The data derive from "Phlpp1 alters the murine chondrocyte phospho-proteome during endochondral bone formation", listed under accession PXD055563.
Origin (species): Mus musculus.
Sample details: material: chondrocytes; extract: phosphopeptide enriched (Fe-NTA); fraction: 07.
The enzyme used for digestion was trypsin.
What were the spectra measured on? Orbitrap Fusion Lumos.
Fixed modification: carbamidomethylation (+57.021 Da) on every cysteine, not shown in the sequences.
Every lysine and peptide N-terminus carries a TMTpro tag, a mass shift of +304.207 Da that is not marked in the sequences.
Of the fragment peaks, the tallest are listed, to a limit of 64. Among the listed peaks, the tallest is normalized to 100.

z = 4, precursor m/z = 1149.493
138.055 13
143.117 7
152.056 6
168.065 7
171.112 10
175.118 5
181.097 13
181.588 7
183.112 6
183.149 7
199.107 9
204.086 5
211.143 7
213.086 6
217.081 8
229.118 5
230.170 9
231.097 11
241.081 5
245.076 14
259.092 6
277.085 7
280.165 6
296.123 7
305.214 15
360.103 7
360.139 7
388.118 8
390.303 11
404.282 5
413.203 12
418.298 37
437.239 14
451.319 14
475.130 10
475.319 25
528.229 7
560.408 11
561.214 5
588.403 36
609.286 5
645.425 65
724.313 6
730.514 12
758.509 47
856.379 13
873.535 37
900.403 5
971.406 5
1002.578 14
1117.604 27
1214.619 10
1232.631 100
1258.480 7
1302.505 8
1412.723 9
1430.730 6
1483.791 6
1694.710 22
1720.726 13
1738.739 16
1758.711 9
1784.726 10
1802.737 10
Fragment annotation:
418.30 → b1 +L
475.32 → b2 +G
588.40 → b3 +L
645.43 → b4 +G
758.51 → b5 +I
873.54 → b6 +D
1002.58 → b7 +E
1117.60 → b8 +D
1232.63 → b9 +D
1430.73 → b11 +PT
1802.74 → y16-H3PO4
1214.62 → b9-H2O
1412.72 → b11-H2O
390.30 → a1
560.41 → a3
730.51 → a5
143.12 → internal-GL-CO
171.11 → internal-GL
181.10 → internal-PT-H2O
183.15 → internal-PL-CO
199.11 → internal-PT
211.14 → internal-PL
213.09 → internal-DP
217.08 → internal-DT
229.12 → internal-ID
231.10 → internal-TE
241.08 → internal-EE-H2O
245.08 → internal-DE
259.09 → internal-EE
277.09 → internal-EM[Oxidation]
360.10 → internal-DED
360.14 → internal-TEE
413.20 → internal-DPTV
437.24 → internal-PPLE
475.13 → internal-DEDD
528.23 → internal-PTVDD
609.29 → internal-PPLEGD
305.21 → whole tag
Possible peptides:
1. LGLGIDEDDPTVDDTSAAVTEEM[Oxidation]PPLEGDDDTS[Phospho]RM[Oxidation]EEVD (55%)
2. LGLGIDEDDPTVDDTSAAVTEEM[Oxidation]PPLEGDDDT[Phospho]SRM[Oxidation]EEVD (30%)
The fragments leave the site open.
Protein's organism: Mus musculus; Measured neutral mass: 4593.943 Da